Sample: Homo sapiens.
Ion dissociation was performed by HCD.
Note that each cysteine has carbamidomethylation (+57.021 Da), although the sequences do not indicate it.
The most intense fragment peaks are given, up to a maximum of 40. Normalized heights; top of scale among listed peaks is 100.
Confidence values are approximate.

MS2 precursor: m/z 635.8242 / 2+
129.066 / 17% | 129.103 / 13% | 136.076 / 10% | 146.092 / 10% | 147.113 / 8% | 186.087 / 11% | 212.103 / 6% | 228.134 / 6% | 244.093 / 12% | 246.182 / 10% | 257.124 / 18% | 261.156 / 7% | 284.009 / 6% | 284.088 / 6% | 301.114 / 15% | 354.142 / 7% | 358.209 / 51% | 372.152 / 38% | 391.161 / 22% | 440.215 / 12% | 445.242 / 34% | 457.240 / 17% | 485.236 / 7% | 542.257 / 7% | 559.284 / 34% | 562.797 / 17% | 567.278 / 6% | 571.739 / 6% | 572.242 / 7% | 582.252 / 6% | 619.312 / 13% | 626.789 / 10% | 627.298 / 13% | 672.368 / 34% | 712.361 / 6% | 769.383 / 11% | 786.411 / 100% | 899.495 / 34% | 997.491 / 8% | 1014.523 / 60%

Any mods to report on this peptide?
No, none.

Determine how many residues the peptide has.
12 residues.

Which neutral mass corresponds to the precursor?
Neutral mass: 1269.634 Da; formula: (m/z − 1.00728) × 2.

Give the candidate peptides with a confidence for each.
AGQDINLNSPNK (near certain)

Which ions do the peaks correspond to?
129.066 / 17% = b2+ | 129.103 / 13% = y1-H2O+ | 136.076 / 10% = ? | 146.092 / 10% = ? | 147.113 / 8% = y1+ | 186.087 / 11% = internal GQ | 212.103 / 6% = internal PN | 228.134 / 6% = internal IN | 244.093 / 12% = internal QD | 246.182 / 10% = ? | 257.124 / 18% = b3+ | 261.156 / 7% = y2+ | 284.009 / 6% = ? | 284.088 / 6% = ? | 301.114 / 15% = internal GQD | 354.142 / 7% = b4-H2O+ | 358.209 / 51% = y3+ | 372.152 / 38% = b4+ | 391.161 / 22% = ? | 440.215 / 12% = ? | 445.242 / 34% = y4+ | 457.240 / 17% = a5+ | 485.236 / 7% = b5+ | 542.257 / 7% = y5-NH3+ | 559.284 / 34% = y5+ | 562.797 / 17% = ? | 567.278 / 6% = ? | 571.739 / 6% = ? | 572.242 / 7% = ? | 582.252 / 6% = b6-NH3+ | 619.312 / 13% = ? | 626.789 / 10% = ? | 627.298 / 13% = ? | 672.368 / 34% = y6+ | 712.361 / 6% = b7+ | 769.383 / 11% = y7-NH3+ | 786.411 / 100% = y7+ | 899.495 / 34% = y8+ | 997.491 / 8% = y9-NH3+ | 1014.523 / 60% = y9+

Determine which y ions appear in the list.
y1, y2, y3, y4, y5, y6, y7, y8 and y9.

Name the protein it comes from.
Tumor protein D54 (TPD52L2, O43399), residues 4 to 15.

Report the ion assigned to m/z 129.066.
m/z 129.066 is labelled b2+, which refers to the first 2 residues (AG), charge 1+.